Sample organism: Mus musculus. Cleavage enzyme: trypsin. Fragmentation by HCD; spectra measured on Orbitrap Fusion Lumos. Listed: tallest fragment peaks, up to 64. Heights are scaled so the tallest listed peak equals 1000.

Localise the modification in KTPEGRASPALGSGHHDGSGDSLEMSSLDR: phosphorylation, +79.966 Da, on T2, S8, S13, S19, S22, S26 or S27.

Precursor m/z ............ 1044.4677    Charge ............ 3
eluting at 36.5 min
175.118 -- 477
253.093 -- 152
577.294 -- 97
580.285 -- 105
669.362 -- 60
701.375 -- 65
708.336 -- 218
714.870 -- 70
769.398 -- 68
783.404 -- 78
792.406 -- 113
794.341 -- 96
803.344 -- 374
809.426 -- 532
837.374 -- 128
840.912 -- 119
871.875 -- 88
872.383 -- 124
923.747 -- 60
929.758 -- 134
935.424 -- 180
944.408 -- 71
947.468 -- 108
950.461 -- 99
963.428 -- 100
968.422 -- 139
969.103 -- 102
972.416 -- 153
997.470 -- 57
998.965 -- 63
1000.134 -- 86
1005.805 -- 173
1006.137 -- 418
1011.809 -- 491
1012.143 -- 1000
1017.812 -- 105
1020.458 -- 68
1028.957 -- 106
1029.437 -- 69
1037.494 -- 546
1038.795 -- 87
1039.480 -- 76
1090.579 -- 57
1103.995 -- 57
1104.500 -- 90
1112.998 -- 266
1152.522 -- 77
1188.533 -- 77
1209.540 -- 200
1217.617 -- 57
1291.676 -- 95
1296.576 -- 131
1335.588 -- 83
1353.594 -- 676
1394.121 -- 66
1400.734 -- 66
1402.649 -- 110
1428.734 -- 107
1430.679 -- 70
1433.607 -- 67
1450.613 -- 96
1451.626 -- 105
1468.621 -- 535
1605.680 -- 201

With the modification at S8, the peptide reads KTPEGRAS(+79.97)PALGSGHHDGSGDSLEMSSLDR. Compatible with y19^2 at 972.416, y20^2 at 1028.957 and y22^2 at 1112.998: S8. Not compatible: S13. Ion(s) b6 at 669.362 and y28^2 at 1451.626: match for S8, no match for T2. The assignment to S8 agrees with y15^2 at 803.344, y13 at 1353.594 and y14 at 1468.621, while the assignment to S19 does not.

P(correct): 0.90
Runners-up: KT(+79.97)PEGRASPALGSGHHDGSGDSLEMSSLDR (0.05)
Fragment annotation, taking the likeliest candidate: precursor-H3PO4^3 13C (1012.14); y13 (1353.59); y9 (1037.49); y14 (1468.62); b8-H3PO4 (809.43); precursor-H3PO4^3 (1011.81); y1 (175.12); y15^2 (803.34); y22^2 (1113.00); y6 (708.34); y15 (1605.68); y11 (1209.54); y19^2 (972.42); internal-HD (253.09); y12 (1296.58); y7 (837.37); y16^2 13C (872.38); b17-H3PO4^2 (840.91); y28-H3PO4^2 (1402.65); b15-H3PO4 (1428.73); y20^2 (1028.96); y28^2 (1451.63); y8 (950.46); y5 (577.29); y14-H2O (1450.61); y15-H2O^2 (794.34); b14-H3PO4 (1291.68); y22-H2O^2 13C (1104.50); y16^2 (871.88); precursor-NH3^3 (1038.80); y13-H2O (1335.59); b16-H3PO4^2 (783.40); y10 (1152.52); b15-H3PO4^2 (714.87); y9-NH3 (1020.46); b21-H3PO4^2 (998.97); b6 (669.36); y22-H2O^2 (1104.00)